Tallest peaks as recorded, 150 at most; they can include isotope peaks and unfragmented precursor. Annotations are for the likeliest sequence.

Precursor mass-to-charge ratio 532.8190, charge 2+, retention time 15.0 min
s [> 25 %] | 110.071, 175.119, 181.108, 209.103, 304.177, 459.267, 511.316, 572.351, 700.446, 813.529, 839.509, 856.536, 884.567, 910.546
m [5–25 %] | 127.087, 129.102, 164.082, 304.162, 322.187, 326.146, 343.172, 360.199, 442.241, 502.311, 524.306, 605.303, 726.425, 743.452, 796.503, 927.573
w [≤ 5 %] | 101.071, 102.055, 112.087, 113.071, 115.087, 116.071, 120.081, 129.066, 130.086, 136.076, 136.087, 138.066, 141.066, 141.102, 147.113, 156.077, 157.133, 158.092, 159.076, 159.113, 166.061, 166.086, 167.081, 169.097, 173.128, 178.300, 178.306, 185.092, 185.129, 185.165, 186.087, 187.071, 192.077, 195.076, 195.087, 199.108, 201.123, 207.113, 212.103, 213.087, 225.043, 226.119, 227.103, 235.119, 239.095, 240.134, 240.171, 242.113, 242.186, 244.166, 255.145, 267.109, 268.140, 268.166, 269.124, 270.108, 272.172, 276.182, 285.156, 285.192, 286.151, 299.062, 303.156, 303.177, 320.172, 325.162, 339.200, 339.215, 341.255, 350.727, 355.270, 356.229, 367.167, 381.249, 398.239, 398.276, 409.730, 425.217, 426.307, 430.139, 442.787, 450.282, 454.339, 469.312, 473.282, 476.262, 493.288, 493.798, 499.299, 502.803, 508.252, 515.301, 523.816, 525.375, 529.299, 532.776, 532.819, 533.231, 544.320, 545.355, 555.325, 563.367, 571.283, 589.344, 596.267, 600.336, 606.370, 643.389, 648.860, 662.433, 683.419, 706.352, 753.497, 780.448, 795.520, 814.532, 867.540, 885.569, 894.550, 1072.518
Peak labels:
m/z 175.119: y(1)
m/z 303.177: y(2)
m/z 360.199: y(3)
m/z 459.267: y(4)
m/z 572.351: y(5)
m/z 743.452: y(6)
m/z 856.536: y(7)
m/z 927.573: y(8)
m/z 209.103: b(2)
m/z 322.187: b(3)
m/z 493.288: b(4)
m/z 606.370: b(5)
m/z 158.092: y(1)-NH3
m/z 286.151: y(2)-NH3
m/z 343.172: y(3)-NH3
m/z 442.241: y(4)-NH3
m/z 555.325: y(5)-NH3
m/z 726.425: y(6)-NH3
m/z 839.509: y(7)-NH3
m/z 910.546: y(8)-NH3
m/z 304.177: b(3)-H2O
m/z 476.262: b(4)-NH3
m/z 589.344: b(5)-NH3
m/z 181.108: a(2)
m/z 523.816: precursor-H2O(2+)
m/z 524.306: precursor-NH3(2+)
m/z 532.819: precursor(2+)
m/z 157.133: int AL-CO
m/z 185.129: int AL
m/z 186.087: int GQ
m/z 285.156: int VGQ
m/z 285.192: int LK[Carbamyl]
m/z 356.229: int ALK[Carbamyl]
m/z 398.239: int IVGQ
m/z 398.276: int LK[Carbamyl]I
m/z 469.312: int ALK[Carbamyl]I
m/z 101.071: immonium Q
m/z 110.071: immonium H
m/z 112.087: immonium R-NH3
Best candidate: HALK[Carbamyl]IVGQR (prob. 90%)
Modifications: carbamylation on K4; Chemical formula: C46H81N17O12; Theoretical neutral mass: 1063.6251 Da; Bonds covered: 8 of 8; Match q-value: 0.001; From protein: Chitin-binding type-4 domain-containing protein (O3P69_002488, A0AAW0UNA1); Organism: Scylla paramamosain; Measured neutral mass: 1063.623 Da; Order taken from the database: none

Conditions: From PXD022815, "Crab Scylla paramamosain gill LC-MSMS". The sample analysed here came from Scylla paramamosain. Proteolysis: trypsin. Measured on Orbitrap Fusion Lumos (HCD).